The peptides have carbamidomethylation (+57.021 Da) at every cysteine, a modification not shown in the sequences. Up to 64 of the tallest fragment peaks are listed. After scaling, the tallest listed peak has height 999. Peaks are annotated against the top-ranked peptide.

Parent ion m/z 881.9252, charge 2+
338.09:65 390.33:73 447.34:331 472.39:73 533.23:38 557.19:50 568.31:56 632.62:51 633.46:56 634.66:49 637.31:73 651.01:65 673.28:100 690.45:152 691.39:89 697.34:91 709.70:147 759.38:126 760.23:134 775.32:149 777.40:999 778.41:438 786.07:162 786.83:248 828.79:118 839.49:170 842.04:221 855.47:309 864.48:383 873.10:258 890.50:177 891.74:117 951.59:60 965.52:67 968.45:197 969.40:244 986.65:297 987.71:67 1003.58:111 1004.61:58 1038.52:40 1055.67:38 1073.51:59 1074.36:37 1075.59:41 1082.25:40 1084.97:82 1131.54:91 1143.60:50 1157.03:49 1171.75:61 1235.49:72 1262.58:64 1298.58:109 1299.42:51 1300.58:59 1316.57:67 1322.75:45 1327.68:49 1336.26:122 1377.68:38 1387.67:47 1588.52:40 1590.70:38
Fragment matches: 447.34: y4, 759.38: b6, 890.50: b7 +M, 1316.57: b11, 1298.58: b11-H2O, 873.10: prec-H2O^2, 1299.42: b11-H2O+i
Peptide: (ac)-M(ox)SLQKLMEPEAGTNR - 0.90
Error: -1.8 ppm | Share of listed intensity explained: 14% | Bond coverage: 3 of 14

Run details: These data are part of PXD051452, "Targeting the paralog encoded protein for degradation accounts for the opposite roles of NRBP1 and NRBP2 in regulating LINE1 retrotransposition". Source organism: Homo sapiens. Recorded for this sample: strain: MCF-7; material: cells; extract: immunoprecipitate, in-gel trypsin digest. For digestion, trypsin was used. Fragment masses are of low resolution, good to about 0.5 m/z.